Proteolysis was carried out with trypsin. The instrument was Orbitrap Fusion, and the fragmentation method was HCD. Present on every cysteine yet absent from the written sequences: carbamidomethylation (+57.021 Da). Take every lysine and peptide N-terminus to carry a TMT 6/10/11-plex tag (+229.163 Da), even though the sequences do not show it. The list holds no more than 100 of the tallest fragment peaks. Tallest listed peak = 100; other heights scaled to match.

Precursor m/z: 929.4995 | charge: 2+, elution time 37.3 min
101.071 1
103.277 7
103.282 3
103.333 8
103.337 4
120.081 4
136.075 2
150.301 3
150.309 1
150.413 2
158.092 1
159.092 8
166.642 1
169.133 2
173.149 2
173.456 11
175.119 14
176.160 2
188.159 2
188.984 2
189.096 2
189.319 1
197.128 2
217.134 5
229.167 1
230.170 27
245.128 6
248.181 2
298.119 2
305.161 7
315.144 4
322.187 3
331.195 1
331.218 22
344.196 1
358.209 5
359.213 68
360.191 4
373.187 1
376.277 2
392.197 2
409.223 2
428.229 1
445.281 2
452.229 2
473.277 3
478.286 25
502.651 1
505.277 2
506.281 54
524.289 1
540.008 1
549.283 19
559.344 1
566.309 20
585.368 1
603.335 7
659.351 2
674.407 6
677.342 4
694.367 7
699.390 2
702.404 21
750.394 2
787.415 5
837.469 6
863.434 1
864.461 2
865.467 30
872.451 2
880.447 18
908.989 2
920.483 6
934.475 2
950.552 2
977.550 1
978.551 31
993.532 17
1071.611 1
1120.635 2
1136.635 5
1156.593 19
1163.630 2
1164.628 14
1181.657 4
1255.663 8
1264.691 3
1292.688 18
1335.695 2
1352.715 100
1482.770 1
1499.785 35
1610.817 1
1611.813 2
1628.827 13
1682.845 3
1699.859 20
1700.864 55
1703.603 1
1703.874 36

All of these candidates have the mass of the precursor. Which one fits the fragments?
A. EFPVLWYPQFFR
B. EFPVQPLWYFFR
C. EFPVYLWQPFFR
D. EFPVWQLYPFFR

Answer: C

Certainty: 0.99
Interpreted peaks: {"101.071": "immonium Q", "120.081": "immonium F", "136.075": "immonium Y", "158.092": "y1-NH3", "159.092": "immonium W", "169.133": "int(PV-CO)", "175.119": "y1", "197.128": "int(PV)", "217.134": "int(FP-CO)", "230.170": "whole tag", "245.128": "int(FP)", "305.161": "y2-NH3", "315.144": "int(WQ)", "322.187": "y2", "331.218": "a1", "344.196": "int(FPV)", "359.213": "b1", "360.191": "int(PVY)", "373.187": "int(QPF)", "392.197": "int(PFF)", "428.229": "int(LWQ)", "452.229": "y3-NH3", "473.277": "int(PVYL)", "478.286": "a2", "506.281": "b2", "549.283": "y4-NH3", "566.309": "y4", "603.335": "b3", "659.351": "int(PVYLW)", "674.407": "a4", "677.342": "y5-NH3", "694.367": "y5", "702.404": "b4", "750.394": "y11(2+)", "787.415": "int(PVYLWQ)", "837.469": "a5", "865.467": "b5", "880.447": "y6", "950.552": "a6", "978.551": "b6", "993.532": "y7", "1136.635": "a7", "1156.593": "y8", "1164.628": "b7", "1255.663": "y9", "1264.691": "a8", "1292.688": "b8", "1335.695": "y10-NH3", "1352.715": "y10", "1482.770": "y11-NH3", "1499.785": "y11"}